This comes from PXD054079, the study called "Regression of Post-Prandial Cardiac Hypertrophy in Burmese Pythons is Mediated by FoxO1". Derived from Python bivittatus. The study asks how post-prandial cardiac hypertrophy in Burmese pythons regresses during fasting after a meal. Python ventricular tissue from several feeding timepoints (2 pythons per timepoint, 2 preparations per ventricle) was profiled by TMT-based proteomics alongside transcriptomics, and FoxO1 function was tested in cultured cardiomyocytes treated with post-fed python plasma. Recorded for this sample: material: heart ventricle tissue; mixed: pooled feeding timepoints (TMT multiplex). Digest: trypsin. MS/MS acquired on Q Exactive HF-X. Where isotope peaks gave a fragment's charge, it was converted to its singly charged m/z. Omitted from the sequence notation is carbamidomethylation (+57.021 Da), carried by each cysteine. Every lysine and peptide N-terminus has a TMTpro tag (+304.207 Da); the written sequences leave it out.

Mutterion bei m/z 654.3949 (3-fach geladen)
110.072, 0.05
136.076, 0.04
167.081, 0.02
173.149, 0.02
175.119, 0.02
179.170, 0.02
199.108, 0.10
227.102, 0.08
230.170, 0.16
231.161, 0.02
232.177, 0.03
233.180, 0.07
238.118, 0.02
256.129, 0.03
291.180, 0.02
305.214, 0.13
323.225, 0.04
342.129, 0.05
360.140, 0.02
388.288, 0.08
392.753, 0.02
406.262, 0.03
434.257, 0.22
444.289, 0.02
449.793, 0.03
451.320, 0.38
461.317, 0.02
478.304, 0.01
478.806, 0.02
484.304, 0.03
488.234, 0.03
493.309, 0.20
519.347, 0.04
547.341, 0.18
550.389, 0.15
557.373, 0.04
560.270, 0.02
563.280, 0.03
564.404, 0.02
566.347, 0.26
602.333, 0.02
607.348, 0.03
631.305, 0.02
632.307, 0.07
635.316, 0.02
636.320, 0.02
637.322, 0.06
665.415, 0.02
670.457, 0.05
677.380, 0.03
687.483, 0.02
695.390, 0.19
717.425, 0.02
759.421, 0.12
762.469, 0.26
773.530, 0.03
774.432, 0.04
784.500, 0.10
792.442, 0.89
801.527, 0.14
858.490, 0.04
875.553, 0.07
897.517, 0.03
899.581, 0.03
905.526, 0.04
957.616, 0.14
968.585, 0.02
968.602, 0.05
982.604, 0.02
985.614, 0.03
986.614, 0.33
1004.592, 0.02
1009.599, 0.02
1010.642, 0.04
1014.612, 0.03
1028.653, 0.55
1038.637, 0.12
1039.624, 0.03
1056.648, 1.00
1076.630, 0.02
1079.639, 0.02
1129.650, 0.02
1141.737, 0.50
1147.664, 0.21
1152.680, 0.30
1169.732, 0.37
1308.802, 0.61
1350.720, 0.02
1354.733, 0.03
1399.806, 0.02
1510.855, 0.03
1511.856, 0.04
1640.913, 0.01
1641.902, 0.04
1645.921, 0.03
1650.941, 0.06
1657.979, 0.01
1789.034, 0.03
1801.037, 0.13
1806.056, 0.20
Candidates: {"RILNPSAIPEDK": "99%"}
Mods: only the fixed ones
Chemical formula: C75[13C]14H151N19[15N]4O25
Error: +1.3 ppm
Intensity explained: 56%
Bond coverage: 10 of 11
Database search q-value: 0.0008
Source protein: Myosin heavy chain, cardiac muscle isoform isoform X3 (LOC103050634, A0A9F2QWV4)
Position in protein: 813-824
Species: Python bivittatus
Termini: one end was not made by the enzyme
Stretches of unproven order: none
Matched peaks:
| m/z | ion |
|---|---|
| 199.108 | PE-CO internal |
| 227.102 | PE internal |
| 231.161 | b1²⁺ |
| 238.118 | PSA-H2O internal |
| 256.129 | PSA internal |
| 305.214 | cleaved tag |
| 342.129 | PED internal |
| 392.753 | b4-NH3²⁺ |
| 449.793 | b5²⁺ |
| 451.320 | y1 |
| 461.317 | b1 |
| 484.304 | b6-H2O²⁺ |
| 493.309 | b6²⁺ |
| 557.373 | b2-NH3 |
| 566.347 | y2 |
| 670.457 | b3-NH3 |
| 677.380 | y3-H2O |
| 687.483 | b3 |
| 695.390 | y3 |
| 773.530 | a4 |
| 774.432 | y4-H2O |
| 784.500 | b4-NH3 |
| 792.442 | y4 |
| 801.527 | b4 |
| 905.526 | y5 |
| 957.616 | a6 |
| 968.585 | b6-NH3 |
| 985.614 | b6 |
| 1028.653 | a7 |
| 1038.637 | b7-H2O |
| 1039.624 | b7-NH3 |
| 1056.648 | b7 |
| 1141.737 | a8 |
| 1169.732 | b8 |
| 1510.855 | b11 |
| 1511.856 | b11 isotope |